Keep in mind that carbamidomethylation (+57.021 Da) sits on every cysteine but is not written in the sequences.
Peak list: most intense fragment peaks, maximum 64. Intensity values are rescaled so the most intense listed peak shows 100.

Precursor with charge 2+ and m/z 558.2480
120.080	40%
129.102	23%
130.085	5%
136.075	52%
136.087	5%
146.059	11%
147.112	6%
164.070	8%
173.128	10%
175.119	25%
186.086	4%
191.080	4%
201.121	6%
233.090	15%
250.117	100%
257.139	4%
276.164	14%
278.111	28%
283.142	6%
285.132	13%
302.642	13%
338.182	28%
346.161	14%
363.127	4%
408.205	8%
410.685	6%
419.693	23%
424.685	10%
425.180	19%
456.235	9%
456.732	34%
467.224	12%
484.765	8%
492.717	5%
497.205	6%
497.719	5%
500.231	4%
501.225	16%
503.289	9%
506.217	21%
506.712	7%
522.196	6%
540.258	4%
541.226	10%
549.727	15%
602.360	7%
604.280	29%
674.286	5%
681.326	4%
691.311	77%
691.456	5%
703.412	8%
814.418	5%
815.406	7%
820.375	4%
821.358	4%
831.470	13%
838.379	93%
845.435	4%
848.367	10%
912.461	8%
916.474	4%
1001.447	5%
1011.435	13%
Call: NYFSHEYR (high)
Chemical formula: C51H66N14O15; Share of listed intensity explained: 63%; Backbone bonds with an ion: 7 of 7; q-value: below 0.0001; Protein match: DNA replication licensing factor mcm-5 (mcm-5, Q21902); Precursor neutral mass: 1114.481 Da; Stretches of unproven order: none
Ion assignments: 250.117 (a2), 838.379 (y6), 691.311 (y5), 136.075 (immonium Y), 120.080 (immonium F), 604.280 (y4), 338.182 (y2), 278.111 (b2), 175.119 (y1), 419.693 (y6(2+)), 425.180 (b3), 501.225 (y7(2+)), 549.727 (parent-17(2+)), 346.161 (y5(2+)), 302.642 (y4(2+)), 467.224 (y3), 410.685 (y6-18(2+)), 674.286 (y5-17), 1001.447 (y7), 492.717 (y7-17(2+)), 821.358 (y6-17), 820.375 (y6-18)

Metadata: Species sampled: Caenorhabditis elegans. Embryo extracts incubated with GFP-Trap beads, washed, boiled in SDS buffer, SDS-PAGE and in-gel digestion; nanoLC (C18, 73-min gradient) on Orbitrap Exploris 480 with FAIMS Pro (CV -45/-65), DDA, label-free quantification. Conditions of this sample: material: embryos; treatment: heat stress (26 °C); extract: GFP-Trap immunoprecipitation. For digestion, trypsin was used. Fragmentation was carried out by HCD, with Orbitrap Exploris 480 as the instrument.